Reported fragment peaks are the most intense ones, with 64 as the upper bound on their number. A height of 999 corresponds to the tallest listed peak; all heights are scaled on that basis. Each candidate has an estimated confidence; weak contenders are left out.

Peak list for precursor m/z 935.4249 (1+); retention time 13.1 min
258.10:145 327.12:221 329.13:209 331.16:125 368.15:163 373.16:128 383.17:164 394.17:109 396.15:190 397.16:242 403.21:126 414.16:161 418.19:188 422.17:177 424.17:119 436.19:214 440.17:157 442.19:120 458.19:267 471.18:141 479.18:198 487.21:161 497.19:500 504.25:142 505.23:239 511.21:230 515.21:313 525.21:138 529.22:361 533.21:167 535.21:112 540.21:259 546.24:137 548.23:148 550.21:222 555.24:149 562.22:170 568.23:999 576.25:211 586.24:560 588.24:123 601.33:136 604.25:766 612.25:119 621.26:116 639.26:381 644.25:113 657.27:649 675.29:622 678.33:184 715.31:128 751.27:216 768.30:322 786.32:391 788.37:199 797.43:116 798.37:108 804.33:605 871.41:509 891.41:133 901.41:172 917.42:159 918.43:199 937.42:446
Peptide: EQSSTAAEL
ID confidence: secure, 99%
Error: -7.2 ppm
Explained intensity: 37%
Source protein: MAGUK p55 subfamily member 2 (MPP2, Q14168)
Position in protein: 107-115
Species: Homo sapiens
Precursor neutral mass: 934.418 Da
Residues whose order the peaks leave open: E1-Q2
Identified fragments: y4 = 403.21; y5 = 504.25; y7 = 678.33; b2 = 258.10; b5 = 533.21; b6 = 604.25; b7 = 675.29; b8 = 804.33; y8-H2O = 788.37; b4-H2O = 414.16; b5-H2O = 515.21; b6-H2O = 586.24; b7-H2O = 657.27; b8-H2O = 786.32; a6 = 576.25; prec-H2O = 917.42; prec-NH3 = 918.43; int STAA = 331.16; int TAAE = 373.16

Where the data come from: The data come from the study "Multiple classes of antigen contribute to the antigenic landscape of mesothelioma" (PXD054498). Organism of origin: Homo sapiens. Protease: none. The instrument used was Bruker Daltonics timsTOF series.